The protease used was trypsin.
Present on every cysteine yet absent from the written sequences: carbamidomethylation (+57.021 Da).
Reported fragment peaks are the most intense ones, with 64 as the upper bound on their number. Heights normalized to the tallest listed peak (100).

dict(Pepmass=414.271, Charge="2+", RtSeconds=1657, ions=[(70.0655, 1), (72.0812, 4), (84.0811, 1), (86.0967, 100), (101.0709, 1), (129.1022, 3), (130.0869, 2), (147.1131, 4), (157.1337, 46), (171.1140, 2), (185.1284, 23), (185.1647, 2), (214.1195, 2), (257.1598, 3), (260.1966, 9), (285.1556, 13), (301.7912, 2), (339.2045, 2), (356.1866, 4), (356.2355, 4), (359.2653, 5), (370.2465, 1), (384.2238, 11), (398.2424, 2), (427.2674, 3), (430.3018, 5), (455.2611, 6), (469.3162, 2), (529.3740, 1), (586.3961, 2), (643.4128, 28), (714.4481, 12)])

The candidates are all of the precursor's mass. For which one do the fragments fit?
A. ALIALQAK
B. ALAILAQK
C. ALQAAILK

Option C, ALQAAILK. Looking at matched b and y ions, we get 3 for A, 3 for B and 6 for C.

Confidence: good, 90%
Annotated peaks: {"84.0811": "K-NH3 immonium", "86.0967": "L/I immonium", "101.0709": "Q immonium", "129.1022": "y_1-H2O+", "130.0869": "y_1-NH3+", "147.1131": "y_1+", "157.1337": "a_2+", "185.1284": "b_2+", "260.1966": "y_2+", "384.2238": "b_4+", "427.2674": "a_5+", "455.2611": "b_5+", "643.4128": "y_6+"}